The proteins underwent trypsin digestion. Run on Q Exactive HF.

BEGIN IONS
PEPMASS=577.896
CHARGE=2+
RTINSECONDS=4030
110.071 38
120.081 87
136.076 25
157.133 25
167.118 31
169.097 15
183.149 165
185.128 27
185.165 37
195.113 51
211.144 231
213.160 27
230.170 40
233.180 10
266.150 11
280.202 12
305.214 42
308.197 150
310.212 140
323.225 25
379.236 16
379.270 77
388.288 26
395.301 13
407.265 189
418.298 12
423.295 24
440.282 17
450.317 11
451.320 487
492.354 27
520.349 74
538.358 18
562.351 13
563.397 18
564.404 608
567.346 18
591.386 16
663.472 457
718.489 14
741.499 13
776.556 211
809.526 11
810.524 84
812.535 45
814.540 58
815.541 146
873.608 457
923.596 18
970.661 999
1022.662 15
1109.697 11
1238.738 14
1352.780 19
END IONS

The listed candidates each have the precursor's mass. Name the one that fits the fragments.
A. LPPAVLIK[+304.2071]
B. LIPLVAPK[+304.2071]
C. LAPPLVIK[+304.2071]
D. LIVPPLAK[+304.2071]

Answer: C

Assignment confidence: 99%
What each peak is:
m/z 451.320: y1
m/z 564.404: y2
m/z 663.472: y3
m/z 776.556: y4
m/z 873.608: y5
m/z 970.661: y6
m/z 185.128: b2
m/z 379.236: b4
m/z 591.386: b6
m/z 167.118: b2-H2O
m/z 157.133: a2
m/z 169.097: int(AP)
m/z 183.149: int(PL-CO)
m/z 185.165: int(LV-CO)
m/z 195.113: int(PP)
m/z 211.144: int(PL)
m/z 213.160: int(LV)
m/z 266.150: int(APP)
m/z 308.197: int(PPL)
m/z 310.212: int(PLV)
m/z 407.265: int(PPLV)
m/z 423.295: int(PLVI)
m/z 520.349: int(PPLVI)
m/z 305.214: whole tag